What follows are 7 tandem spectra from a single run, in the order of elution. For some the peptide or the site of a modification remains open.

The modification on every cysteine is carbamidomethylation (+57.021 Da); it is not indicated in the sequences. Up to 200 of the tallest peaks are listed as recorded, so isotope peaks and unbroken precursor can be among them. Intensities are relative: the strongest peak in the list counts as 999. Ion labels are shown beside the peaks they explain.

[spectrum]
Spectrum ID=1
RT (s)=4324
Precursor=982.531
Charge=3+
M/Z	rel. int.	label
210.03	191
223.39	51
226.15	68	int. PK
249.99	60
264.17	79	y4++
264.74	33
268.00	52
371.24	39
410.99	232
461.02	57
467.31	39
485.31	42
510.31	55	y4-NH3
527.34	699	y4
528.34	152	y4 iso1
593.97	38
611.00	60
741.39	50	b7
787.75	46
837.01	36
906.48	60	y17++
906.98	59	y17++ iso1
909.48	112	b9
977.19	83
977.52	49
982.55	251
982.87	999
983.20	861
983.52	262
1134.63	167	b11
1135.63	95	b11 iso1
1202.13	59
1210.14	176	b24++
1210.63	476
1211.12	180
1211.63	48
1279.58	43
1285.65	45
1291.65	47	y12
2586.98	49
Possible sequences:
1. RSVETPAPAPKPPQVVTTTTTGSDPRVR (prob. 0.60)

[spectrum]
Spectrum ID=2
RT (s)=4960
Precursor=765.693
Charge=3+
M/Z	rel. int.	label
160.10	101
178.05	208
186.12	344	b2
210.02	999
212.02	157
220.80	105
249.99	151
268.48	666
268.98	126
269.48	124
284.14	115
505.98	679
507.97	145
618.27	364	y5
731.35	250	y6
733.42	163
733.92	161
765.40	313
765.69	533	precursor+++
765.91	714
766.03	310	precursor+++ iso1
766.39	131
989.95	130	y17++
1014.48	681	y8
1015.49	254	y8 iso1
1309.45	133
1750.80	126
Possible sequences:
1. GKMTGQEDVTPHPWIGPECR (prob. 0.90)
Molecular formula: C98H151N29O31S2
Calculated mass: 2294.0572 Da
Bonds covered: 5 of 19

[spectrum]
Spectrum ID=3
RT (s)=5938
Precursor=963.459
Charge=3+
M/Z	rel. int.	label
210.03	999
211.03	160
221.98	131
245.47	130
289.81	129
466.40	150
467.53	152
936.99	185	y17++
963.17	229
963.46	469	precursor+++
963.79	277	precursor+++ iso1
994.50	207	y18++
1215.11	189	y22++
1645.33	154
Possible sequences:
1. NESEPTQDDTGSLSQERAALRDELAR (prob. 0.60)

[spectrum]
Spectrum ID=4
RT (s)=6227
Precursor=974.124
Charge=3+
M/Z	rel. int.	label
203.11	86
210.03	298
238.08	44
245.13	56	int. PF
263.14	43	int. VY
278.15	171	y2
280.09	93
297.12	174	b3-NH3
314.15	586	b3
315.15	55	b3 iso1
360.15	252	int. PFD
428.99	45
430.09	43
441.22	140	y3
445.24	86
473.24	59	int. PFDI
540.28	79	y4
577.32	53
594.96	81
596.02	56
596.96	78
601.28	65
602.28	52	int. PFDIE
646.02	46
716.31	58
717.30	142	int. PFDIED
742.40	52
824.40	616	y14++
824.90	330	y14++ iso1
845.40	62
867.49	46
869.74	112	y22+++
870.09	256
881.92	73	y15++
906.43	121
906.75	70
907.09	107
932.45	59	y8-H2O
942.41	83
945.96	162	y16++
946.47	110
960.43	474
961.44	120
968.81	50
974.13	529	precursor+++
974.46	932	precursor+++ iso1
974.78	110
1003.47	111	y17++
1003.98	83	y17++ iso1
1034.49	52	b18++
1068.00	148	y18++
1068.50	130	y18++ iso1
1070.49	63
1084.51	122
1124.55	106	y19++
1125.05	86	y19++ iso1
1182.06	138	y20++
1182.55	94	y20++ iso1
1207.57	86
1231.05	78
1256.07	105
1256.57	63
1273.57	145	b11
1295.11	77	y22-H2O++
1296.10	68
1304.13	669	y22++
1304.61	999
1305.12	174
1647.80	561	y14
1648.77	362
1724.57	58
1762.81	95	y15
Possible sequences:
1. NAQPFDIEDKDPQGMQRPSPEVYMK (prob. 0.99)
Molecular formula: C126H194N34O42S2
Calculated mass: 2919.3531 Da
Bonds covered: 12 of 24

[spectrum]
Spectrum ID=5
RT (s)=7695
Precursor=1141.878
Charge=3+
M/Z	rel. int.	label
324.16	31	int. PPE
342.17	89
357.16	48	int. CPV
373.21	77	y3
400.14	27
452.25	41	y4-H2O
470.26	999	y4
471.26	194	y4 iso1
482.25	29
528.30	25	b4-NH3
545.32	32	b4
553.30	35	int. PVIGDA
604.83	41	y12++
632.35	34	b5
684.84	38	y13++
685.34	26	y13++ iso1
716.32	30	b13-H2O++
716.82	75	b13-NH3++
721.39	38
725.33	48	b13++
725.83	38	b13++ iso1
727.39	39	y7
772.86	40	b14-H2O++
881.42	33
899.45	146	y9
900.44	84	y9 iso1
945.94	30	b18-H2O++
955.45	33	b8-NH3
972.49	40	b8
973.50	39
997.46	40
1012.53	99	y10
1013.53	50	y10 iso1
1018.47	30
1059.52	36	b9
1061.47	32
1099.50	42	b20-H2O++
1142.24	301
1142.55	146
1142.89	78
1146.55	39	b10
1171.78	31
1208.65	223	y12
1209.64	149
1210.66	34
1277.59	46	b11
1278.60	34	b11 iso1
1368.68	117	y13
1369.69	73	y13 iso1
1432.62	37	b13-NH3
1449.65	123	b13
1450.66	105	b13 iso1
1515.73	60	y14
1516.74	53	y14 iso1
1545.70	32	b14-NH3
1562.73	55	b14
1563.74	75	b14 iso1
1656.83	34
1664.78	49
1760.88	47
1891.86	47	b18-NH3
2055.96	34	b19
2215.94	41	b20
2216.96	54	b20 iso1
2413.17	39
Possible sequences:
1. QFIRSPNESSMGDITSGTFCPVIGDASVPPEK (prob. 0.99)
Molecular formula: C147H231N39O51S2
Calculated mass: 3422.6123 Da
Bonds covered: 16 of 31

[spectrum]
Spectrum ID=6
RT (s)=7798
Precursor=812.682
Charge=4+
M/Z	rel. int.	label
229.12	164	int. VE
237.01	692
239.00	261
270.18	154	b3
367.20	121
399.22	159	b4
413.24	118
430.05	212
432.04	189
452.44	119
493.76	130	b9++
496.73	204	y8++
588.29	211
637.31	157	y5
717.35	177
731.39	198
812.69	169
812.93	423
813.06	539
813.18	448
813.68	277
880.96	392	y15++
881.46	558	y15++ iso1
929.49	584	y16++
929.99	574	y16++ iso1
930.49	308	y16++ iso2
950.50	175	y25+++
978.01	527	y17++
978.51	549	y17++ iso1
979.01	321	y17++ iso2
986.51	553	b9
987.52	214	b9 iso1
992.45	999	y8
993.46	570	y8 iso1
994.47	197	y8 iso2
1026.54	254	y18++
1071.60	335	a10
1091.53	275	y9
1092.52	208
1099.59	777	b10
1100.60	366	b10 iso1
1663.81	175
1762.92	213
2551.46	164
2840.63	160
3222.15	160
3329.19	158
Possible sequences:
1. AVVELCASRIPPPPPPVFTKVPEEAYMPR (prob. 0.90)
Molecular formula: C149H235N37O40S2
Calculated mass: 3246.6933 Da
Bonds covered: 11 of 28

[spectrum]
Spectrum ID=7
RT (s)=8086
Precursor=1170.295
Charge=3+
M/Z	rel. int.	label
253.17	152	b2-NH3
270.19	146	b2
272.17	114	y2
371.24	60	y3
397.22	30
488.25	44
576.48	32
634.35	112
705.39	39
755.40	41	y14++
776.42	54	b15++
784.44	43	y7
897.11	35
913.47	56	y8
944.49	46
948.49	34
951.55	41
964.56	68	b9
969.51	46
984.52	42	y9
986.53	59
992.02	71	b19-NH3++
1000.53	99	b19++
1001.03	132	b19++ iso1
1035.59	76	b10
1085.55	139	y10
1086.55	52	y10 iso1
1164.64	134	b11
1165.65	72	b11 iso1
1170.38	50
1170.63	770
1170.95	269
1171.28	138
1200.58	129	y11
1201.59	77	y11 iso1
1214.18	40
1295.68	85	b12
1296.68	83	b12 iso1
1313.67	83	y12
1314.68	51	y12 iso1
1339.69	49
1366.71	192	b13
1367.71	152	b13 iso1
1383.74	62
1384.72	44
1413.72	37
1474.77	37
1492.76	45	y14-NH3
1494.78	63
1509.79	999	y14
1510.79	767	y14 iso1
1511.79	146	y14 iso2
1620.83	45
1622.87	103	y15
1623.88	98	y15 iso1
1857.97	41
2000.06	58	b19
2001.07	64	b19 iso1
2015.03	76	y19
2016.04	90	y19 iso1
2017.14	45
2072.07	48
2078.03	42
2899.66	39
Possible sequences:
1. LRPPNVSSLAEMAKGTSFLPVIDTAENEAVVPR (prob. 0.90)
Molecular formula: C154H254N42O49S
Calculated mass: 3507.8396 Da
Bonds covered: 18 of 32

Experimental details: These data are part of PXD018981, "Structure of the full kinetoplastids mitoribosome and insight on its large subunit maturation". Species in the dataset: Leishmania tarentolae and Trypanosoma cruzi cruzi. The protease here was trypsin. These spectra were measured on Q Exactive.